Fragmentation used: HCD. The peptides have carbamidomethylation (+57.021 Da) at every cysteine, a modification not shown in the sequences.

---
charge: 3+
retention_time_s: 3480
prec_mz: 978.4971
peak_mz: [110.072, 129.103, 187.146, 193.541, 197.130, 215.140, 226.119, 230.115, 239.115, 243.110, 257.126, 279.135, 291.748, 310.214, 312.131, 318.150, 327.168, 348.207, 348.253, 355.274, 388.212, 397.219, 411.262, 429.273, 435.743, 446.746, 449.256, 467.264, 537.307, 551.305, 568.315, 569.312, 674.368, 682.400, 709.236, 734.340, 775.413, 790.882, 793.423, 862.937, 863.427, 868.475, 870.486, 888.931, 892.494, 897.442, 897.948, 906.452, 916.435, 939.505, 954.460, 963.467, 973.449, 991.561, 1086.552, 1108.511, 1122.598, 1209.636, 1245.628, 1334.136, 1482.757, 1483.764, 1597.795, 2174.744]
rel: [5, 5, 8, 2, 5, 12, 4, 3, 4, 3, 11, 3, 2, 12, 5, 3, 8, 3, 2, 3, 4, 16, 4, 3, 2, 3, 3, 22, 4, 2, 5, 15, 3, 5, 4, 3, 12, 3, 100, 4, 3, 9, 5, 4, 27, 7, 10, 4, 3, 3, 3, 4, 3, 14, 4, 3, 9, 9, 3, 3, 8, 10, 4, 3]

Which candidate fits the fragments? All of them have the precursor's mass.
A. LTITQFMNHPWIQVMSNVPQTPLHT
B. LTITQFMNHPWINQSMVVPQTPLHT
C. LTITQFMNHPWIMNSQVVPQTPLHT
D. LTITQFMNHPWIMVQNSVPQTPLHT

Answer: B
The counts of b and y ions that match are 11 for A, 16 for B, 12 for C and 11 for D.

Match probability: 90%
Annotation: Imm-H (110.07), a2 (187.15), b2-H2O (197.13), b2 (215.14), internal PQ (226.12), internal TQ (230.12), y2-H2O (239.12), internal NQ (243.11), y2 (257.13), b3-H2O (310.21), internal SMV (318.15), internal PQT (327.17), internal PLH (348.21), y7-H2O 2+ (388.21), y7 2+ (397.22), b4-H2O (411.26), b4 (429.27), y8 2+ (446.75), y4-H2O (449.26), y4 (467.26), internal PQTPL (537.31), y5 (568.32), internal PQTPLH (674.37), y7-H2O (775.41), y7 (793.42), b14 2+ (862.94), y8 (892.49), b15-H2O 2+ (897.44), b15-NH3 2+ (897.95), b15 2+ (906.45), b16-NH3 2+ (963.47), y9 (991.56), b9 (1086.55), y10 (1122.60), y11 (1209.64), b12 (1482.76), b12 isotope (1483.76)